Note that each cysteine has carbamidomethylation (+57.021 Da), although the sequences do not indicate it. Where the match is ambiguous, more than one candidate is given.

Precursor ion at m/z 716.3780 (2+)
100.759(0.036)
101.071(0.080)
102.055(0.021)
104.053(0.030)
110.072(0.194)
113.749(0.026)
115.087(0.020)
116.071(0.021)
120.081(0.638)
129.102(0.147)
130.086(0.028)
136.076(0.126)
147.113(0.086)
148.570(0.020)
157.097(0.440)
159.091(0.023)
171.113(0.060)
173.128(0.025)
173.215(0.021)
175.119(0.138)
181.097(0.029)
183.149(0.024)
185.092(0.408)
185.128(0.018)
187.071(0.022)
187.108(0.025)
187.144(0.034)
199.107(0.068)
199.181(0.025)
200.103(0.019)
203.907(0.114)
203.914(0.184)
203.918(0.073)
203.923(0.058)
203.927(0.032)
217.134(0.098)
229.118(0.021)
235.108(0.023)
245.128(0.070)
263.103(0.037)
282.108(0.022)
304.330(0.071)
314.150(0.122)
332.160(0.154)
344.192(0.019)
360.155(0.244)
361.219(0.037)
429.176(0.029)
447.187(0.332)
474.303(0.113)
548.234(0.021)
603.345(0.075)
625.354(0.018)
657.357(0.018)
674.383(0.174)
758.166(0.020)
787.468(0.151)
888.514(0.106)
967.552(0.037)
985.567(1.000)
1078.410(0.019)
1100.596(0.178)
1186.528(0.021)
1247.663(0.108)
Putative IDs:
#1 SPFDPTLAEISVR | 99%
Mods: none
Elemental formula: C64H102N16O21
Monoisotopic mass: 1430.7405 Da
Precursor mass error: +0.6 ppm
Explained intensity: 75%
Cleavages seen: 10 of 12
Residues whose order the peaks leave open: S1-P2, S11-V12
Fragment assignments:
  102.055 Imm-E
  120.081 Imm-F
  157.097 a2
  171.113 int(PT-CO)
  175.119 y1
  181.097 int(PT-H2O)
  185.092 b2
  185.128 int(LA)
  187.108 int(SV)
  199.107 int(PT)
  217.134 int(PF-CO)
  235.108 int(FD-CO)
  245.128 int(PF)
  263.103 int(FD)
  314.150 b3-H2O
  332.160 b3
  344.192 y3-NH3
  360.155 int(PFD)
  361.219 y3
  429.176 b4-H2O
  447.187 b4
  474.303 y4
  603.345 y5
  625.354 int(PTLAEI)
  657.357 y6-NH3
  674.383 y6
  787.468 y7
  888.514 y8
  967.552 y9-H2O
  985.567 y9
  1100.596 y10
  1247.663 y11

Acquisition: Protein digestion was performed with trypsin. Mass spectrometer used: Q Exactive.